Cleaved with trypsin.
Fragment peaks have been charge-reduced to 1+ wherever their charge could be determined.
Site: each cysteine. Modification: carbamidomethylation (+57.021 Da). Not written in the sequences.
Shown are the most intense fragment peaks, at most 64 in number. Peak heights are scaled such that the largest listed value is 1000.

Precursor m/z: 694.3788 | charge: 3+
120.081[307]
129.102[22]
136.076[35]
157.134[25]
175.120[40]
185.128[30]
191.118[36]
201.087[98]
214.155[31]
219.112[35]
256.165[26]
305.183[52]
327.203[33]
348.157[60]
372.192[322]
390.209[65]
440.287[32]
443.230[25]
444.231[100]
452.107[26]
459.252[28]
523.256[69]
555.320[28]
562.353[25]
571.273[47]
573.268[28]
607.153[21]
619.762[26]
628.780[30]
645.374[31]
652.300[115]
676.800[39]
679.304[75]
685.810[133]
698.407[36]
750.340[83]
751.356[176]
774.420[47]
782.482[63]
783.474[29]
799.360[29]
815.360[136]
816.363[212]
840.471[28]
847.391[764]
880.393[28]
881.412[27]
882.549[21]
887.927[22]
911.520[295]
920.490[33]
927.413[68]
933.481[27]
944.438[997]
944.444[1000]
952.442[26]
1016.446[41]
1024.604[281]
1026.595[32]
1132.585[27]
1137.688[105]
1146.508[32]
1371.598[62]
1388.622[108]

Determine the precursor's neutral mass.
Neutral mass: 2080.115 Da; formula: (m/z − 1.00728) × 3.

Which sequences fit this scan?
ALAALDKVEILPPASSDQSR
ID confidence: firm, 99%

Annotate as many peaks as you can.
157.134 → a2+
175.120 → y1+
185.128 → b2+
256.165 → b3+
327.203 → b4+
390.209 → y3+
440.287 → b5+
679.304 → y6+
750.340 → y7+
782.482 → b8+
847.391 → y8+
911.520 → b9+
927.413 → y9-NH3+
944.444 → y9+
1024.604 → b10+
1137.688 → b11+